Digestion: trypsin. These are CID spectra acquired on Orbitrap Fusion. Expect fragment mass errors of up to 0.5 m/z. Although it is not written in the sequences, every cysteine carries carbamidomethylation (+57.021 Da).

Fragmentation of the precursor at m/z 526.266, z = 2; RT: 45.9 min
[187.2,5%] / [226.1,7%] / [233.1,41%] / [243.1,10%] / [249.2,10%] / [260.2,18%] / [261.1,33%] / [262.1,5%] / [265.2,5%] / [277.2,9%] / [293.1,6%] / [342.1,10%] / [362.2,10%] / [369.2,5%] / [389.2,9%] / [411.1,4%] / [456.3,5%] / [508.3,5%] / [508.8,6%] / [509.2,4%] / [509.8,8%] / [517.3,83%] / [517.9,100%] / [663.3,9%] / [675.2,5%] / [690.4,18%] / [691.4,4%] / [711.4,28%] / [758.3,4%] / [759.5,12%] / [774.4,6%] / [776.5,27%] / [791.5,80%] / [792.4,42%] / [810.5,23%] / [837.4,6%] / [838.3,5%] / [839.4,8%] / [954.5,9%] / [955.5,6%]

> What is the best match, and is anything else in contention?
PYTSVDEIK, high

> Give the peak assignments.
- 517.3: prec-18(2+)
- 791.5: y7
- 233.1: a2
- 261.1: b2
- 260.2: y2
- 690.4: y6
- 243.1: b2-18
- 362.2: b3
- 954.5: y8
- 389.2: y3
- 663.3: b6
- 955.5: y8+i
- 691.4: y6+i

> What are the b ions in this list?
b2, b3 and b6.

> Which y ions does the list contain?
y2, y3, y6, y7 and y8.